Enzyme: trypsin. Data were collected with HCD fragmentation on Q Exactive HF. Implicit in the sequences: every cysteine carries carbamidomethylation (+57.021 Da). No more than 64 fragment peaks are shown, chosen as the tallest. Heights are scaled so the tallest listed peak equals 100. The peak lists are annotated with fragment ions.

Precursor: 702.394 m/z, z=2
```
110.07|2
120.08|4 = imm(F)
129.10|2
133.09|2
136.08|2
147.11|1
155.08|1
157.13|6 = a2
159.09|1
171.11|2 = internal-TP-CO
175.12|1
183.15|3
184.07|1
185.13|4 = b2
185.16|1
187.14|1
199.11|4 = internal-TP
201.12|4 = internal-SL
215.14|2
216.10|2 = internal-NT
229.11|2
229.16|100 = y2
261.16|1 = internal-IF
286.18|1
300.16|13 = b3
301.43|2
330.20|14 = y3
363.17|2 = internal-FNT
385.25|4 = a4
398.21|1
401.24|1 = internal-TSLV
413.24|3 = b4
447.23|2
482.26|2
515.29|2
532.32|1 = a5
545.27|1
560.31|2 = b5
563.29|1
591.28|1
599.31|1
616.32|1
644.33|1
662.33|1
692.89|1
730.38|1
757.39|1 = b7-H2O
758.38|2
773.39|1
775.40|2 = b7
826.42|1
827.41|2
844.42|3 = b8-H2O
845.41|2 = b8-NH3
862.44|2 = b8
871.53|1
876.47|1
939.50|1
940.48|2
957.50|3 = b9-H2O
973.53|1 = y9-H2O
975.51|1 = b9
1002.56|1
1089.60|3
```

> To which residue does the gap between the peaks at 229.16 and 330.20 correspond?
A residue mass of 101.05, that of threonine (T), matches the observed gap of 101.04.

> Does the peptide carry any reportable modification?
No, there is none to report.

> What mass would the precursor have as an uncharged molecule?
In daltons, 1402.773, from (m/z − 1.00728) × 2.

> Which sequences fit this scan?
ALDIFNTSLVTPI (fairly confident)

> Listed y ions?
y2 and y3.

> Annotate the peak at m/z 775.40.
m/z 775.40, ion b7, the first 7 residues (ALDIFNT), charge 1+.